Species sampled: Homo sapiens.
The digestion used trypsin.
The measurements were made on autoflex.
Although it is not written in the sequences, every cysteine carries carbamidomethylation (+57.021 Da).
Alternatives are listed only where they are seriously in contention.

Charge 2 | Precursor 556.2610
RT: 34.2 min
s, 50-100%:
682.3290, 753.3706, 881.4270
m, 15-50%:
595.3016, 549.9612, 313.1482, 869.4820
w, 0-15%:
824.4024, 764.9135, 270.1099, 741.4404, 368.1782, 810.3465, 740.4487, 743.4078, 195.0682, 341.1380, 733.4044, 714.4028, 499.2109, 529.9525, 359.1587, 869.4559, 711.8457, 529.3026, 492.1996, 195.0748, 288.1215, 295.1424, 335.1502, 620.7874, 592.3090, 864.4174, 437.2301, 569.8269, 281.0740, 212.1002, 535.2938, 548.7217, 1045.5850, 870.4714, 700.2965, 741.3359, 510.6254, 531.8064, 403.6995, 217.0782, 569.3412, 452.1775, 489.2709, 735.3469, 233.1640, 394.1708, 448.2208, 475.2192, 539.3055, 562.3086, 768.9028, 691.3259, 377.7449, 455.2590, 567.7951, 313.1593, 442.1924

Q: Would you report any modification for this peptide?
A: Nope.

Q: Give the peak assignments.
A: 335.15 (y2 +CR) | 595.30 (y4 +FL) | 682.33 (y5 +S) | 753.37 (y6 +A) | 824.40 (y7 +A) | 881.43 (y8 +G) | 288.12 (b3 +ETG) | 359.16 (b4 +A) | 735.35 (y6-H2O) | 368.18 (y6-H2O++) | 403.70 (y7-H2O++) | 864.42 (y8-NH3) | 270.11 (b3-H2O) | 499.21 (b6-H2O)

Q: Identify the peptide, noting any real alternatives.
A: ETGAASFLCR (0.99)

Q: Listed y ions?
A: y2, y4, y5, y6, y7 and y8.

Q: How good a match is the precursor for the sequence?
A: Error in ppm: -4.8 (calculated m/z 556.2637).

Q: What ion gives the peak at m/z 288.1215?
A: You are looking at b3 at m/z 288.1215, which corresponds to the first 3 residues (ETG), charge 1+.